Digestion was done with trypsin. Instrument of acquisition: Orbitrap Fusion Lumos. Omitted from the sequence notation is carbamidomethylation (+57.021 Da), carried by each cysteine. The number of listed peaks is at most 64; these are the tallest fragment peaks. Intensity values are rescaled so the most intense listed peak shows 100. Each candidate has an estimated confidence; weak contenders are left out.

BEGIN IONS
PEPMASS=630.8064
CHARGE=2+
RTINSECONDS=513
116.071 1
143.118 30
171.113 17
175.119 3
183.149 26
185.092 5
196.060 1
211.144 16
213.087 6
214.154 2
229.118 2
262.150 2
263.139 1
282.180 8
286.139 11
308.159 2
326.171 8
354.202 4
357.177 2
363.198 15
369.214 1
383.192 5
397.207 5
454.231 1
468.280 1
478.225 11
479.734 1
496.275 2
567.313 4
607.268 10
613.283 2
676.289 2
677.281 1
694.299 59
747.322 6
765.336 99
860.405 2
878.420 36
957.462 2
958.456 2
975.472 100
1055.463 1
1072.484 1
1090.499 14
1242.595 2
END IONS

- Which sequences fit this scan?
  {"GLDPLASEDTSR": "99%"}

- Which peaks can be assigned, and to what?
  y1 (175.119), y2 (262.150), y3 (363.198), y4 (478.225), y5 (607.268), y6 (694.299), y7 (765.336), y8 (878.420), y9 (975.472), y10 (1090.499), b2 (171.113), b3 (286.139), b4 (383.192), b5 (496.275), b6 (567.313), y6-H2O (676.289), y7-H2O (747.322), y8-H2O (860.405), y9-H2O (957.462), y10-H2O (1072.484), a2 (143.118), a5 (468.280), internal PL-CO (183.149), internal DP-CO (185.092), internal PL (211.144), internal DP (213.087), internal LD (229.118), internal PLA (282.180), internal LDP (326.171), internal PLAS (369.214), internal DPLA (397.207), internal PLASED (613.283)

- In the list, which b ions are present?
  b2, b3, b4, b5 and b6.

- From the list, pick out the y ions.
  y1, y2, y3, y4, y5, y6, y7, y8, y9 and y10.